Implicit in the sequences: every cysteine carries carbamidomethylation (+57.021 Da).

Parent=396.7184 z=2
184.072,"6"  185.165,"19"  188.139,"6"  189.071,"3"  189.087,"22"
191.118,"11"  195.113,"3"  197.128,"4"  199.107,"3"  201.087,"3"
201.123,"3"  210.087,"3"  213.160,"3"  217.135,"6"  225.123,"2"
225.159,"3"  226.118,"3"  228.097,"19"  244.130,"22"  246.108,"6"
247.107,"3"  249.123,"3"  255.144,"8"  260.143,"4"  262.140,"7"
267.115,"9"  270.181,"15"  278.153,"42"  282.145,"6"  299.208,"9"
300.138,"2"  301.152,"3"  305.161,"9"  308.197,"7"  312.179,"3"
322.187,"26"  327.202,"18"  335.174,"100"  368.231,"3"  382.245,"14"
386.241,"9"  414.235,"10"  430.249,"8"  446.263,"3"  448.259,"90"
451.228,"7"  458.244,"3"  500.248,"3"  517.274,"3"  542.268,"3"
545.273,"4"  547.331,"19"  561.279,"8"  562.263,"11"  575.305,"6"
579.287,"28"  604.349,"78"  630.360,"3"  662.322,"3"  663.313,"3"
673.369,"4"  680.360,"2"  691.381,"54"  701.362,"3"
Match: TSGVLGMK 99%
Calculated monoisotopic mass: 791.4211 Da
Precursor error: +1.4 ppm
Explained intensity: 66%
Bond coverage: 6 of 7
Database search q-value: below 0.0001
Residues whose order the peaks leave open: M7-K8
Annotated peaks:
y2: 278.15
y3: 335.17
y4: 448.26
y5: 547.33
y6: 604.35
y7: 691.38
b2: 189.09
b3: 246.11
y2-H2O: 260.14
y4-H2O: 430.25
y7-H2O: 673.37
b3-H2O: 228.10
int(VL-CO): 185.17
int(GM): 189.07
int(VL): 213.16
int(SGV-H2O): 226.12
int(SGV): 244.13
int(GVL): 270.18
int(GVLG): 327.20

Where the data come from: The sample was prepared from Leishmania mexicana MHOM/GT/2001/U1103. Enzyme: trypsin. Fragmentation was carried out by HCD, with Q Exactive as the instrument.